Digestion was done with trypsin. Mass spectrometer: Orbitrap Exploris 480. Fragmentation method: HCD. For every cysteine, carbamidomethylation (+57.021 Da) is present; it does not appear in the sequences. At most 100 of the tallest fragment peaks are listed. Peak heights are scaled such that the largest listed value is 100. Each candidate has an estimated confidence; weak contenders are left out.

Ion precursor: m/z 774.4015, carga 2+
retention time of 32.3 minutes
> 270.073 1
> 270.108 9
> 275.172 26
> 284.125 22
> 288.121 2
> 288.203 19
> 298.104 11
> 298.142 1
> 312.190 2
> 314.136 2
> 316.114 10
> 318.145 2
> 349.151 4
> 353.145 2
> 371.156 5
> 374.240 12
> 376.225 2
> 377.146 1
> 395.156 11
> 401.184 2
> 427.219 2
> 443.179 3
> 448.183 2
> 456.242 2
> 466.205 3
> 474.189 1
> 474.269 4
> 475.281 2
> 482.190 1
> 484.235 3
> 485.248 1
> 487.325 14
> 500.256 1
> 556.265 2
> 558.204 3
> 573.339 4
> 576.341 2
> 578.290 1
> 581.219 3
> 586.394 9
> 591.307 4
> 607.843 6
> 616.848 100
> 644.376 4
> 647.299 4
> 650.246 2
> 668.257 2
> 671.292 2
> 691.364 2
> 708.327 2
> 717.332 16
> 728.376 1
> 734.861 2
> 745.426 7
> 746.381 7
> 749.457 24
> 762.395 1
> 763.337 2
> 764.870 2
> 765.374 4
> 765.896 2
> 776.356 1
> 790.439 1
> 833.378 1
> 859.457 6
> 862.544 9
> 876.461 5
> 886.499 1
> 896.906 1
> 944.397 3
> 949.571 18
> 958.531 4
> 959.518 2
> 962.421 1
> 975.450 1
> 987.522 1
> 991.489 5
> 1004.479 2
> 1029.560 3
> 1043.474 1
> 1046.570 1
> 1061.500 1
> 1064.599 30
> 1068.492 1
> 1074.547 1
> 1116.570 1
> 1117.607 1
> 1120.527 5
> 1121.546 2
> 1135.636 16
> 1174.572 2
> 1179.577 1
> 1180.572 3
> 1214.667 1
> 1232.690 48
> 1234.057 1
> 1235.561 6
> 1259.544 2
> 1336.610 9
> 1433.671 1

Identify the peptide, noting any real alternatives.
- EGEPADSLYVLVAGK (confidence 99%)

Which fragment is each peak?
y3+ (275.17) | y4+ (374.24) | y5+ (487.33) | y6+ (586.39) | y7+ (749.46) | y8+ (862.54) | y9+ (949.57) | y10+ (1064.60) | y11+ (1135.64) | y12+ (1232.69) | y12++ (616.85) | b3+ (316.11) | b9+ (962.42) | b11+ (1174.57) | y12-H2O++ (607.84) | b3-H2O+ (298.10) | b4-H2O+ (395.16) | b6-H2O+ (581.22) | b7-H2O+ (668.26) | b9-H2O+ (944.40) | b10-H2O+ (1043.47) | a3+ (288.12) | precursor-NH3++ (765.90) | int(GEP) (284.13) | int(EPA) (298.14) | int(PADS) (371.16) | int(LYV) (376.23)

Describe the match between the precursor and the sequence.
The mass error is +0.4 ppm, as the calculated m/z is 774.4012.

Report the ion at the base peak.
m/z 616.848 is identified as y12++, representing the last 12 residues (PADSLYVLVAGK), charge 2+.

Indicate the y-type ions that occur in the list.
y3, y4, y5, y6, y7, y8, y9, y10, y11 and y12.